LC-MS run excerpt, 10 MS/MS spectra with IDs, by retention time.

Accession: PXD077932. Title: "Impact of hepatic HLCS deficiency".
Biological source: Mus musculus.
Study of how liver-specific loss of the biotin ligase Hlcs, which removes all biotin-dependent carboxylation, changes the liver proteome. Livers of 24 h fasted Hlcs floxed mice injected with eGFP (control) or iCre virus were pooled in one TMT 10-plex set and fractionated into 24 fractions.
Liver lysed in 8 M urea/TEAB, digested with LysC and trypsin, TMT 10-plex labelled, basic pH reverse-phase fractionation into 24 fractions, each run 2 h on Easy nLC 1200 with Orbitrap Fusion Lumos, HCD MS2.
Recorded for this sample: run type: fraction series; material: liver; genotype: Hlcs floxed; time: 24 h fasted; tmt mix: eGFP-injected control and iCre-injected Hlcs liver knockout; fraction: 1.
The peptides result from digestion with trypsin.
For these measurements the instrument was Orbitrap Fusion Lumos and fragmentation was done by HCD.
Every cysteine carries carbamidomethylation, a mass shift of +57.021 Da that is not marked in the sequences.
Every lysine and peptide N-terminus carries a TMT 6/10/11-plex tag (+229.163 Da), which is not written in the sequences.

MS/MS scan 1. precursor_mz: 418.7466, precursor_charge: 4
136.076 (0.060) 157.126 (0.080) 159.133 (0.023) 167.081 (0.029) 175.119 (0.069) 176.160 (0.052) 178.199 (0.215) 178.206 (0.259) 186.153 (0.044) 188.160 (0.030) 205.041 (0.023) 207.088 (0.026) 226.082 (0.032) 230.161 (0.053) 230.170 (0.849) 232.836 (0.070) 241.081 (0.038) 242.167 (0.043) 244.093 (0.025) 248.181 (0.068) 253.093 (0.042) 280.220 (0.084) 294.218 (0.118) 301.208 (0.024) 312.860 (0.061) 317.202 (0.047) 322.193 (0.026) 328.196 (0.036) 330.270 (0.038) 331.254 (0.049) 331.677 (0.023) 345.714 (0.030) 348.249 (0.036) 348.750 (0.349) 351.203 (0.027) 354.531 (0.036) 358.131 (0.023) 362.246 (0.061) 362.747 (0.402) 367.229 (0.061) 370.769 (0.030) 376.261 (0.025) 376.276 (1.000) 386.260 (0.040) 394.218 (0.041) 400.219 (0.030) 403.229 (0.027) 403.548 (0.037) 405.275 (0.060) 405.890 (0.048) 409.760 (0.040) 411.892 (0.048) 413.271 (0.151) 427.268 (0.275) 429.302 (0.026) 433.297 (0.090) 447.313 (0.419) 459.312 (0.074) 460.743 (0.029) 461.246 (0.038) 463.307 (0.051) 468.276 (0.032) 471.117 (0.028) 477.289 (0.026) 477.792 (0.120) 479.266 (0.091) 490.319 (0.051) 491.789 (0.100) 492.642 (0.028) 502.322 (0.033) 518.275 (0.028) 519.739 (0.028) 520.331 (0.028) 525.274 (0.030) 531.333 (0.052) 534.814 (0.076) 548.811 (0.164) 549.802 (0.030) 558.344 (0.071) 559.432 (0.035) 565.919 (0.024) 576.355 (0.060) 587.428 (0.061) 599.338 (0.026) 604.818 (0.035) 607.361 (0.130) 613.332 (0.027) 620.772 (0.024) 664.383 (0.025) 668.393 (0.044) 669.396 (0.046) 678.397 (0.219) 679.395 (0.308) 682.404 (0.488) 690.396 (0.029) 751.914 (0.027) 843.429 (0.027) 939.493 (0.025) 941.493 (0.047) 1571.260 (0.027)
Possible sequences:
1. KHEENEAK - 99%
Ion assignments: 230.170: cleaved tag, 242.167: b2+++, 294.218: b1++, 328.196: b4+++, 362.747: b2++, 376.276: y1, 427.268: b3++, 429.302: y2-H2O, 447.313: y2, 491.789: b4++, 548.811: b5++, 558.344: y3-H2O, 559.432: a1, 576.355: y3, 587.428: b1, 604.818: b6-NH3++, 613.332: b6++, 690.396: y4

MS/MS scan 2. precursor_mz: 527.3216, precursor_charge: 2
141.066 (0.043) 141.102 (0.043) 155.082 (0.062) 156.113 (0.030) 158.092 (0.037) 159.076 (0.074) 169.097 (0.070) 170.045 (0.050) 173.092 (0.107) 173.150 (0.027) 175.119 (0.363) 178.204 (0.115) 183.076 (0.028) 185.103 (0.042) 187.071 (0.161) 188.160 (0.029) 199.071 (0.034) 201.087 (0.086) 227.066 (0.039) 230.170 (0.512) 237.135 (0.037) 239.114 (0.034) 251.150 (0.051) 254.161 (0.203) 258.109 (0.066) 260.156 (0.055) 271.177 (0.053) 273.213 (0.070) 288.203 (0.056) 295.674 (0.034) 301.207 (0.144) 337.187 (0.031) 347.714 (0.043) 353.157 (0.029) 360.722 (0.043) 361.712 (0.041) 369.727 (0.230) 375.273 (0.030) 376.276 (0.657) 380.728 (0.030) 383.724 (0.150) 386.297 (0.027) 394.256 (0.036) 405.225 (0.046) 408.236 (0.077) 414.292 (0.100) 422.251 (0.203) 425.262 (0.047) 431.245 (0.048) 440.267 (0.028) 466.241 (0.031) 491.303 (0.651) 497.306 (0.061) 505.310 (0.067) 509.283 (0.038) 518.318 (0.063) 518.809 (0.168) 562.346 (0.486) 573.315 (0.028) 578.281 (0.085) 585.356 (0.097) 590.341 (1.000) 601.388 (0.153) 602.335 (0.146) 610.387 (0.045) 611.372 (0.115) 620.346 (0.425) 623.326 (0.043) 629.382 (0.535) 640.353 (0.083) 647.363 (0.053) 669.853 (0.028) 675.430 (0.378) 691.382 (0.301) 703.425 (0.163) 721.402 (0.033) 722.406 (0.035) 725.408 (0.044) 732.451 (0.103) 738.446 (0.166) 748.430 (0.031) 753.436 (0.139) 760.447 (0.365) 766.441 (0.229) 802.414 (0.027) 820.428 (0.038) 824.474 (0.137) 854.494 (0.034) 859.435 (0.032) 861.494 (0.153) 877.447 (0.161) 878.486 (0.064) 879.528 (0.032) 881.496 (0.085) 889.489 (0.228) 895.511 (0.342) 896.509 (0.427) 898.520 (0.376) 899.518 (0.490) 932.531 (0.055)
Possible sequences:
1. ALNTHLR - 90%
Ion assignments: 158.092: y1-NH3, 175.119: y1, 230.170: cleaved tag, 271.177: y2-NH3, 273.213: a1, 288.203: y2, 301.207: b1, 383.724: b5++, 386.297: a2, 408.236: y3-NH3, 414.292: b2, 425.262: y3, 440.267: b6++, 509.283: y4-NH3, 518.318: prec-H2O++, 518.809: prec-NH3++, 601.388: a4, 611.372: b4-H2O, 623.326: y5-NH3, 629.382: b4, 640.353: y5, 738.446: a5, 748.430: b5-H2O, 753.436: y6, 766.441: b5, 879.528: b6

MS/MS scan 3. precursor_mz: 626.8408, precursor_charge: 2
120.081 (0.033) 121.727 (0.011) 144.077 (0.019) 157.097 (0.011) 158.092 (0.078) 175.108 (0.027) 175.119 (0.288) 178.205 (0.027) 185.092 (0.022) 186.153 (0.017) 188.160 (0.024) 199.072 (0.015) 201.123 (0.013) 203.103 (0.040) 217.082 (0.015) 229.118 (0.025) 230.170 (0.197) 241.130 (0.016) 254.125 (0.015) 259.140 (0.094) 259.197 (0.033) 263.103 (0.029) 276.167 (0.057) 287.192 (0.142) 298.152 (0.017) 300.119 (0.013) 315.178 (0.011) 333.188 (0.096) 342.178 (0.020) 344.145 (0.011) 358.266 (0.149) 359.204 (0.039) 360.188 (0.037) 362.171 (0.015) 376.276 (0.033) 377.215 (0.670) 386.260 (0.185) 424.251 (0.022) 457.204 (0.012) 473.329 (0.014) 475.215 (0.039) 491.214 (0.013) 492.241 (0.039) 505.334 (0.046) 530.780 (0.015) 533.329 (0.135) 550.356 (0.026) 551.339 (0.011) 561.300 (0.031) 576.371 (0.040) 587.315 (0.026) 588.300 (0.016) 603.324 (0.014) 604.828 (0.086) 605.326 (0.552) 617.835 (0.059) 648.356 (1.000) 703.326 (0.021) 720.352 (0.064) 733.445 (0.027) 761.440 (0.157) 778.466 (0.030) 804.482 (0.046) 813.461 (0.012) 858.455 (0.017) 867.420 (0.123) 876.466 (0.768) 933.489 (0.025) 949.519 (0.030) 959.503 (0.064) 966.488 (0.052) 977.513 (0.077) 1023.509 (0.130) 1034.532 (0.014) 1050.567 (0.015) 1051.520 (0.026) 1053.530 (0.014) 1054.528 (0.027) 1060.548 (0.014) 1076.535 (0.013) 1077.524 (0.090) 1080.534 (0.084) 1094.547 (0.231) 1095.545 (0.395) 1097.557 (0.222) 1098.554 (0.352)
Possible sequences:
1. GVFDLDTTR - 99%
Ion assignments: 120.081: Imm-F, 158.092: y1-NH3, 175.108: int(TT-CO), 175.119: y1, 185.092: int(TT-H2O), 199.072: int(DT-H2O), 201.123: int(DL-CO), 203.103: int(TT), 217.082: int(DT), 229.118: int(DL), 230.170: cleaved tag, 259.140: y2-NH3, 259.197: a1, 263.103: int(FD), 276.167: y2, 287.192: b1, 344.145: int(DLD), 358.266: a2, 359.204: y3-H2O, 360.188: y3-NH3, 362.171: int(VFD), 377.215: y3, 386.260: b2, 475.215: y4-NH3, 491.214: int(FDLD), 492.241: y4, 505.334: a3, 533.329: b3, 587.315: y5-H2O, 588.300: y5-NH3, 605.326: y5, 617.835: prec-H2O++, 648.356: b4, 703.326: y6-NH3, 720.352: y6, 733.445: a5, 761.440: b5, 858.455: b6-H2O, 867.420: y7, 876.466: b6, 949.519: a7, 959.503: b7-H2O, 966.488: y8, 977.513: b7, 1060.548: b8-H2O

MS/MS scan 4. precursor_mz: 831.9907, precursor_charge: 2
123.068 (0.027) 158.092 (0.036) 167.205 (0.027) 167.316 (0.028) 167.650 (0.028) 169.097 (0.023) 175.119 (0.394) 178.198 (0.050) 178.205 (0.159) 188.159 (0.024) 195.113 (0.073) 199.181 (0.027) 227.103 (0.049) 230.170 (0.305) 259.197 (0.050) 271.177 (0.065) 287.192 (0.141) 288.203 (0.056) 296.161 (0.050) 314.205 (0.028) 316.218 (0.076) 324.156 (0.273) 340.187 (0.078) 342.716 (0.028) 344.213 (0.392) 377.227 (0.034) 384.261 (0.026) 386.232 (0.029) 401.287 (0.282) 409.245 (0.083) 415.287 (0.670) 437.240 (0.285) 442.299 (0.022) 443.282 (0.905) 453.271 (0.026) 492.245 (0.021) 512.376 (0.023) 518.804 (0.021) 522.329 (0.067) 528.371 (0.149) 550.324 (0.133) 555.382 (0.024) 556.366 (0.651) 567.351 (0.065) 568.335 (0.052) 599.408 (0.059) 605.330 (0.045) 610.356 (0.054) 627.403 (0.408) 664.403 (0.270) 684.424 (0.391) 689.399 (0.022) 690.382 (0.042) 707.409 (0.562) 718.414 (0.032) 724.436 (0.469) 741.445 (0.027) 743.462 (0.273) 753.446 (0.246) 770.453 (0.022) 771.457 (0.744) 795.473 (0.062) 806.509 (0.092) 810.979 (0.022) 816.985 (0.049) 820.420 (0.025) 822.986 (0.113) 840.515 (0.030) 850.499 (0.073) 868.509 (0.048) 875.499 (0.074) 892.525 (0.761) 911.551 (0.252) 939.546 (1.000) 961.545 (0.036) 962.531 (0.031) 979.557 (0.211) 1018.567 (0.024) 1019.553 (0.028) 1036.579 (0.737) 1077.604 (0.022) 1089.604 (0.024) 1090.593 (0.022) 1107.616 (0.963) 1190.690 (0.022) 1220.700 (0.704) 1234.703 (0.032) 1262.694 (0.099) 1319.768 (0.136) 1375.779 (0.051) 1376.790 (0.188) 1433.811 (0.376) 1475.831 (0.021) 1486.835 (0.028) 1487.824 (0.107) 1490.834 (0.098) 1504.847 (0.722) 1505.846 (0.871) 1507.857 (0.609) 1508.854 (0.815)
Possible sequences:
1. GGVIAGSPAPPELIR - 99%
Ion assignments: 158.092: y1-NH3, 169.097: int(PA), 175.119: y1, 195.113: int(PP), 227.103: int(PE), 230.170: cleaved tag, 259.197: a1, 271.177: y2-NH3, 287.192: b1, 288.203: y2, 316.218: a2, 324.156: int(PPE), 340.187: int(PEL), 344.213: b2, 384.261: y3-NH3, 401.287: y3, 415.287: a3, 437.240: int(PPEL), 443.282: b3, 453.271: int(PELI), 492.245: int(PAPPE), 528.371: a4, 550.324: int(PPELI), 556.366: b4, 599.408: a5, 605.330: int(PAPPEL), 610.356: y5-NH3, 627.403: b5, 684.424: b6, 707.409: y6-NH3, 724.436: y6, 743.462: a7, 753.446: b7-H2O, 771.457: b7, 795.473: y7, 822.986: prec-H2O++, 840.515: a8, 850.499: b8-H2O, 868.509: b8, 875.499: y8-NH3, 892.525: y8, 911.551: a9, 939.546: b9, 961.545: y9-H2O, 962.531: y9-NH3, 979.557: y9, 1018.567: y10-H2O, 1019.553: y10-NH3, 1089.604: y11-H2O, 1090.593: y11-NH3, 1107.616: y11, 1220.700: y12, 1234.703: a12, 1262.694: b12, 1319.768: y13, 1375.779: b13, 1376.790: y14

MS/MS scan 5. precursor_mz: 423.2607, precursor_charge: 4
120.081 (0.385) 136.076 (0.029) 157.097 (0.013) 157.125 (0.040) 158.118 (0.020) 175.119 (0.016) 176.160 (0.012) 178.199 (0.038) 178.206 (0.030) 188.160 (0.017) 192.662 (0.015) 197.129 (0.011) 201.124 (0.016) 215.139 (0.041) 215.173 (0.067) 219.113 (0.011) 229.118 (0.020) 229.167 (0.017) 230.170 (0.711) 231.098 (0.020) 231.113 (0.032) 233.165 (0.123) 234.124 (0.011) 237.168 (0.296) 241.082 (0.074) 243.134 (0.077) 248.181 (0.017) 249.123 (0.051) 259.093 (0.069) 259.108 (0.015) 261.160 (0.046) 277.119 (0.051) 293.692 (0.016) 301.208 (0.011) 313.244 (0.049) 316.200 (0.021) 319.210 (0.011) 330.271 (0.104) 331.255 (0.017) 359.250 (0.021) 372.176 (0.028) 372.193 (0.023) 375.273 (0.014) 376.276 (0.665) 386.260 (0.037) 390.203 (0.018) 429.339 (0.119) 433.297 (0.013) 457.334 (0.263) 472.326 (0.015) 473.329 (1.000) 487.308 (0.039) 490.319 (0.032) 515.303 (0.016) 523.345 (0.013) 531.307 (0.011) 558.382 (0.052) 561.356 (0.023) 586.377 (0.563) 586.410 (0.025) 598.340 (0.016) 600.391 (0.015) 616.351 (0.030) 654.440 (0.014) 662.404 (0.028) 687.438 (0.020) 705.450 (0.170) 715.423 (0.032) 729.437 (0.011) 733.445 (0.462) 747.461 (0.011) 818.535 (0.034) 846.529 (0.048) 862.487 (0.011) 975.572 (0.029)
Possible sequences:
1. CKPIFVQIAR - 95%
Ion assignments: 120.081: Imm-F, 175.119: y1, 293.692: y5++, 359.250: y3, 390.203: b1, 487.308: y4, 586.377: y5, 729.437: b2-H2O, 733.445: y6, 747.461: b2, 846.529: y7

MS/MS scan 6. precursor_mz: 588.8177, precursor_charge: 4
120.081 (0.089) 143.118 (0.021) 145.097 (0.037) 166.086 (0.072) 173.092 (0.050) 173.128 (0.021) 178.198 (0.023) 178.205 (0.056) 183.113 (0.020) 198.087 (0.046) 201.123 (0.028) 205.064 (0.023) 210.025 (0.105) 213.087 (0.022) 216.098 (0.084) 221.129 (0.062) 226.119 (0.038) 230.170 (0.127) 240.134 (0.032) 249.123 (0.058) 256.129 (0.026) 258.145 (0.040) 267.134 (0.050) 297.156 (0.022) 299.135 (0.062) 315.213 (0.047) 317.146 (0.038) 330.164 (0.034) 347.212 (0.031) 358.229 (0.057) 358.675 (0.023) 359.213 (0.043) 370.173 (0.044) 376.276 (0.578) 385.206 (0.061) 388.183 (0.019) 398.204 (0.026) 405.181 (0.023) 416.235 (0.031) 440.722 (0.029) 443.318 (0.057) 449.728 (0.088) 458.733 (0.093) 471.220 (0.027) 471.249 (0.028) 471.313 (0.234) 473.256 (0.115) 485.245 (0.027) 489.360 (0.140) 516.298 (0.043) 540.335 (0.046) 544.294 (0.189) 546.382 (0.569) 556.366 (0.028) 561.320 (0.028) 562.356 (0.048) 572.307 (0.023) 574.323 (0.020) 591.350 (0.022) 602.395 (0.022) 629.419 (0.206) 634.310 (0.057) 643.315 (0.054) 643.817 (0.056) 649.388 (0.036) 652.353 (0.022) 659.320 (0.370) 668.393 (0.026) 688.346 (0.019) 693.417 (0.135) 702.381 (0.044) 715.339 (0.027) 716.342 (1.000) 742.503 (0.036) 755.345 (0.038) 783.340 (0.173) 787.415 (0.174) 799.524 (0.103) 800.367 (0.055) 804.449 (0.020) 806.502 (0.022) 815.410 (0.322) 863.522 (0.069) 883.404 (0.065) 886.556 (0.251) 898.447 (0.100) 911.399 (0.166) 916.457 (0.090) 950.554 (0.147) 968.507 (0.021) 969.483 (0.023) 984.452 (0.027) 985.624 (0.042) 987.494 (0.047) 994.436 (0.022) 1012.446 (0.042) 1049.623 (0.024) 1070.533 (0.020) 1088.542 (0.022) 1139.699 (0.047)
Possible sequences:
1. EGGADGVTATNTVSGLM[Oxidation]GLK - 99%
Ion assignments: 145.097: int(TA-CO), 173.092: int(TA), 173.128: int(VT-CO), 183.113: int(VT-H2O), 198.087: int(TN-H2O), 201.123: int(VT), 205.064: int(M[Oxidation]G), 216.098: int(TN), 230.170: cleaved tag, 240.134: int(GVT-H2O), 258.145: int(GVT), 299.135: int(TNT-H2O), 315.213: y4-CH4SO++, 317.146: int(TNT), 347.212: y4++, 359.213: b1, 376.276: y1, 388.183: int(TATN), 405.181: int(SGLM[Oxidation]), 416.235: b2, 473.256: b3, 489.360: y2, 516.298: a4, 544.294: b4, 546.382: y3, 629.419: y4-CH4SO, 659.320: b5, 688.346: a6, 693.417: y4, 716.342: b6, 742.503: y5-CH4SO, 787.415: a7, 799.524: y6-CH4SO, 806.502: y5, 815.410: b7, 863.522: y6, 886.556: y7-CH4SO, 898.447: b8-H2O, 916.457: b8, 950.554: y7, 969.483: b9-H2O, 985.624: y8-CH4SO, 987.494: b9, 1049.623: y8, 1070.533: b10-H2O, 1088.542: b10

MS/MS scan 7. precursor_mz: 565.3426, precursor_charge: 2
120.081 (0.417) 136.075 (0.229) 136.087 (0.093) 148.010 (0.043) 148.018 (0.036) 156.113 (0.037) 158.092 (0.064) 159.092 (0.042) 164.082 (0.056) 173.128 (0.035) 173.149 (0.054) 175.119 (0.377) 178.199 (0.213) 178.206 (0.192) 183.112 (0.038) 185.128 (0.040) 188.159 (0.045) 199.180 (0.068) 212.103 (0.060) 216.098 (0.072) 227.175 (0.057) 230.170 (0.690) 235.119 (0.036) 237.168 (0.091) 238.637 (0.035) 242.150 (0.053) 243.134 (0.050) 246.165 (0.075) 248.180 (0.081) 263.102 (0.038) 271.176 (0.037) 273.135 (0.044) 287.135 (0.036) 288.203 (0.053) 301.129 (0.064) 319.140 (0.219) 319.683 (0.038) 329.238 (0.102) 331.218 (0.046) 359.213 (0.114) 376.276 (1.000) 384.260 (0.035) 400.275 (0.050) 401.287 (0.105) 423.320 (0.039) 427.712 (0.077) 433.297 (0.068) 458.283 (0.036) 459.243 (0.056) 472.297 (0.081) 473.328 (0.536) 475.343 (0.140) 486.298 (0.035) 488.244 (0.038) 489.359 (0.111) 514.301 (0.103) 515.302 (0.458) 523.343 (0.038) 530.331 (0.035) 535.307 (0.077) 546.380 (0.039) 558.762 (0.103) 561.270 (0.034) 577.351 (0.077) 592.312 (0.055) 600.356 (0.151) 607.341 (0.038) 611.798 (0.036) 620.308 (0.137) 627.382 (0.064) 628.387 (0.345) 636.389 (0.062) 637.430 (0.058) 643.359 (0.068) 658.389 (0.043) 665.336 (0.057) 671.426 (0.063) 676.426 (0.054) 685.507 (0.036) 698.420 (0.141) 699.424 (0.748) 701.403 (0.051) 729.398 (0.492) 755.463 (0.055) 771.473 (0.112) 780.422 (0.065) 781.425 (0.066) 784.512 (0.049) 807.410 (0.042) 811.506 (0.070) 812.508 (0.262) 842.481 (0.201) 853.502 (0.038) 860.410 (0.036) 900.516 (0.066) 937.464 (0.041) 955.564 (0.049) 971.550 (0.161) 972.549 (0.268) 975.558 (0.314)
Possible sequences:
1. ELQELLR - 99%
Ion assignments: 158.092: y1-NH3, 175.119: y1, 230.170: cleaved tag, 271.176: y2-NH3, 288.203: y2, 331.218: a1, 359.213: b1, 384.260: y3-NH3, 401.287: y3, 472.297: b2, 530.331: y4, 600.356: b3, 658.389: y5, 701.403: a4, 729.398: b4, 771.473: y6, 842.481: b5, 955.564: b6

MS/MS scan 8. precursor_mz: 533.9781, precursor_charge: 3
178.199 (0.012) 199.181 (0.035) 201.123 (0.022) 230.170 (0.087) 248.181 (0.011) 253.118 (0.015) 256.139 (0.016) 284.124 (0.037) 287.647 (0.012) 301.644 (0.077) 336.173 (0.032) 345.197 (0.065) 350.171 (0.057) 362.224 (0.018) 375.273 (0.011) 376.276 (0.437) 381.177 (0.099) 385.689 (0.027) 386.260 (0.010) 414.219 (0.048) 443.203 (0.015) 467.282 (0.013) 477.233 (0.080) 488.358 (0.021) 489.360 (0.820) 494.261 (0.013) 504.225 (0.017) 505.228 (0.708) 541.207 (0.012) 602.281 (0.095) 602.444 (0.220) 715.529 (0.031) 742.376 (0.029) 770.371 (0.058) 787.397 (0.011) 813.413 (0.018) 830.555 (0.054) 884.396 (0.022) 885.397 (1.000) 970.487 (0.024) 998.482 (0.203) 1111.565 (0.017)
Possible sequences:
1. DCPPADLIIK - 99%
Ion assignments: 230.170: cleaved tag, 284.124: int(PAD), 345.197: b1, 376.276: y1, 381.177: int(PPAD), 477.233: a2, 489.360: y2, 494.261: int(PPADL), 505.228: b2, 602.281: b3, 602.444: y3, 715.529: y4, 742.376: a5, 770.371: b5, 830.555: y5, 885.397: b6, 970.487: a7, 998.482: b7, 1111.565: b8

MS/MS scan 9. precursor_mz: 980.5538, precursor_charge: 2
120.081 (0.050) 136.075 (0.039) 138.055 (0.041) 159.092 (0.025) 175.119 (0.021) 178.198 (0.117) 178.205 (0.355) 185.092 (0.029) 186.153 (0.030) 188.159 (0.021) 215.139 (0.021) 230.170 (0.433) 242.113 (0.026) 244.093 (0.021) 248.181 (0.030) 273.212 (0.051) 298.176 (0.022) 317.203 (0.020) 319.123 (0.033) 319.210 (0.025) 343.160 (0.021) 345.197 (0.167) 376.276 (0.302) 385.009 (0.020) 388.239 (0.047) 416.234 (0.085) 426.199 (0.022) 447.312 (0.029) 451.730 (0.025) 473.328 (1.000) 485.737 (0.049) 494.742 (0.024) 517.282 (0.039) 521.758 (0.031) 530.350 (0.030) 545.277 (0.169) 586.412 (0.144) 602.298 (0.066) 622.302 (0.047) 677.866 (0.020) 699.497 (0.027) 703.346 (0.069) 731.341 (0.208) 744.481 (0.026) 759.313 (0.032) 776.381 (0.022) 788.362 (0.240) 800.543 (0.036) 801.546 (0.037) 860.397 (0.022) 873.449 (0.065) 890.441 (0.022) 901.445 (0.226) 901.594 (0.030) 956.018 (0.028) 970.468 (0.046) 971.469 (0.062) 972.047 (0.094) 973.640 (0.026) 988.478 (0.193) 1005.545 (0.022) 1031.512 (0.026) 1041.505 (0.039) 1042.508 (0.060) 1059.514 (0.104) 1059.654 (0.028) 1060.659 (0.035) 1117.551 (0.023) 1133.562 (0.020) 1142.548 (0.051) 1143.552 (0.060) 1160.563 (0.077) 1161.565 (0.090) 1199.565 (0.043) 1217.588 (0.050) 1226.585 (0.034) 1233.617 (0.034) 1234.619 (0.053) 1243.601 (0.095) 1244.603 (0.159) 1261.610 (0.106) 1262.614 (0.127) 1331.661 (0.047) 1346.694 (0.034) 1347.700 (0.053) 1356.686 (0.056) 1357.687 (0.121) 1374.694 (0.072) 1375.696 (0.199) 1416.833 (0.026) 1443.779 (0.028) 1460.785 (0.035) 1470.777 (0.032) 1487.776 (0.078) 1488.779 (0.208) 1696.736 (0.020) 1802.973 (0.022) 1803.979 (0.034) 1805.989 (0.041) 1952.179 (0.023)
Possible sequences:
1. DAEGEGLSATTLLPK - 99%
Ion assignments: 215.139: int(TL), 230.170: cleaved tag, 244.093: int(GEG), 317.203: a1, 345.197: b1, 376.276: y1, 388.239: a2, 416.234: b2, 473.328: y2, 517.282: a3, 545.277: b3, 586.412: y3, 602.298: b4, 699.497: y4, 703.346: a5, 731.341: b5, 788.362: b6, 800.543: y5, 801.546: y5 isotope, 873.449: a7, 901.445: b7, 901.594: y6, 970.468: b8-H2O, 972.047: prec-NH3++, 988.478: b8, 1041.505: b9-H2O, 1059.514: b9, 1059.654: y8, 1060.659: y8 isotope, 1142.548: b10-H2O, 1143.552: b10-H2O isotope, 1160.563: b10, 1161.565: b10 isotope, 1233.617: a11, 1243.601: b11-H2O, 1261.610: b11, 1262.614: b11 isotope, 1346.694: a12, 1347.700: a12 isotope, 1356.686: b12-H2O, 1374.694: b12, 1487.776: b13

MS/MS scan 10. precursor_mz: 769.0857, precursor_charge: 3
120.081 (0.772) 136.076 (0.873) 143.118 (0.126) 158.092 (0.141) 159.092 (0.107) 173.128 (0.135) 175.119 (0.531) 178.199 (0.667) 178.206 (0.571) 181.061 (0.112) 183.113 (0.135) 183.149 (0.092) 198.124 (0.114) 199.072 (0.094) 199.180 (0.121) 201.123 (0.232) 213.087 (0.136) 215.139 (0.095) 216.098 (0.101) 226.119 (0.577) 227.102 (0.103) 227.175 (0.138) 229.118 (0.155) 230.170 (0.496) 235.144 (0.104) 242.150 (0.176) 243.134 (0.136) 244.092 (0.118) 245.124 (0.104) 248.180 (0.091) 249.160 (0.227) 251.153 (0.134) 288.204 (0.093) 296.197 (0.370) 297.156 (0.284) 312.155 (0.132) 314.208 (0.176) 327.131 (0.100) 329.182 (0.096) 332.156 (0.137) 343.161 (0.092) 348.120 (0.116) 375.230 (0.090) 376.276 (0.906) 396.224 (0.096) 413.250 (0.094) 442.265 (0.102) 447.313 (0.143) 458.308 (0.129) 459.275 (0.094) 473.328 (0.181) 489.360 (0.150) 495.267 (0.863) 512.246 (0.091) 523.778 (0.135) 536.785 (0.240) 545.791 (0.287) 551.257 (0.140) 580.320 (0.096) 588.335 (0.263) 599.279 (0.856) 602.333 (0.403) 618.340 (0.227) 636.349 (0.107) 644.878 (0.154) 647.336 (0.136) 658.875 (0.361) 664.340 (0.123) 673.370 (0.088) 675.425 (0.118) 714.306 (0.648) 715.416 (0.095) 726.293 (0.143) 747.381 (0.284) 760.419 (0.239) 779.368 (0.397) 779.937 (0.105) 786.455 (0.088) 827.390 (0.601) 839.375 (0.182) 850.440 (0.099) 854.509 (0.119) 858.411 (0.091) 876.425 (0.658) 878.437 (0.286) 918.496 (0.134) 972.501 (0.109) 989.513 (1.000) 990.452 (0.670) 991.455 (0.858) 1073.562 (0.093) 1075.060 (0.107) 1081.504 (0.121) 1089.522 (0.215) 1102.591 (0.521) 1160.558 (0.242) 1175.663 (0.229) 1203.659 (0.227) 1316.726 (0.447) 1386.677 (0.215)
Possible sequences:
1. DRYLPDTLLLEECGLLR - 99%
Ion assignments: 136.076: Imm-Y, 158.092: y1-NH3, 175.119: y1, 230.170: cleaved tag, 242.150: b2-H2O++, 251.153: b2++, 288.204: y2, 458.308: y4, 495.267: b6++, 536.785: b7-H2O++, 545.791: b7++, 602.333: b8++, 618.340: y5, 647.336: b3-NH3, 658.875: b9++, 715.416: b10++, 747.381: y6, 760.419: b4-NH3, 779.937: b11++, 858.411: y7-H2O, 876.425: y7, 972.501: b6-NH3, 1102.591: y9, 1175.663: a8, 1203.659: b8